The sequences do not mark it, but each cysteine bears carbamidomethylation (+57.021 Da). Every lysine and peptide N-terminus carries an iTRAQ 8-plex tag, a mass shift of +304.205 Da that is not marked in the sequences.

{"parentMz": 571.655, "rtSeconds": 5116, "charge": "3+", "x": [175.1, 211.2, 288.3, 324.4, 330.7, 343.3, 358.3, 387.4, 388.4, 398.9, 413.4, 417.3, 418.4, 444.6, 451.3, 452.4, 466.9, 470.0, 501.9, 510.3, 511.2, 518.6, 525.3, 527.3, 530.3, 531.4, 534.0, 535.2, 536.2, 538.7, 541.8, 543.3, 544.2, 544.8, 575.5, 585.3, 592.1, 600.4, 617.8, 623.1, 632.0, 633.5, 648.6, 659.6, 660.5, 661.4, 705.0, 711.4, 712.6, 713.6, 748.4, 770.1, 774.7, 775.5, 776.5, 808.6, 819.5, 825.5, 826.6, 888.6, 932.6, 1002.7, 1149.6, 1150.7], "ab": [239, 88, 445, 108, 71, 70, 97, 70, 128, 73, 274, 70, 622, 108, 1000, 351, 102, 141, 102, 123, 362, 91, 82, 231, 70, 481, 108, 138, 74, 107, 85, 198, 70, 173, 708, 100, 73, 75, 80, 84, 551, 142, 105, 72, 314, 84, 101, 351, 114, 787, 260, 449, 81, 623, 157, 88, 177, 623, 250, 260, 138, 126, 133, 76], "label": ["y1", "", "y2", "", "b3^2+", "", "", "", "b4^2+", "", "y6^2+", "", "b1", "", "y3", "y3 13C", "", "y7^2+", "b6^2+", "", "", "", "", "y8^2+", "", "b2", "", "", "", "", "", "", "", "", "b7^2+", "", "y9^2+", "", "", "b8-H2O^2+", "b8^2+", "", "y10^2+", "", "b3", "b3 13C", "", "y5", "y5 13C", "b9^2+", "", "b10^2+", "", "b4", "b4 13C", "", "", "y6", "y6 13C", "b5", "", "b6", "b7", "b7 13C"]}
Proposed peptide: ILEDLNM[Oxidation]LYIR, confident, 99%
Chemical formula: C70[13C]7H129N18[15N]O22S
Calculated monoisotopic mass: 1711.9485 Da
Share of listed intensity explained: 72%
Cleavages seen: 10 of 10
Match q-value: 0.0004

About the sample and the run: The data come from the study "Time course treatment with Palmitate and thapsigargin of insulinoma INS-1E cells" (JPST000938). Sampled organism(s): Rattus rattus. Conditions of this sample: material: INS-1E insulinoma cells; strain: INS-1E. Digestion of the proteins employed trypsin. Acquisition details: instrument LTQ Orbitrap Velos, fragmentation CID. Expect fragment mass errors of up to 0.5 m/z.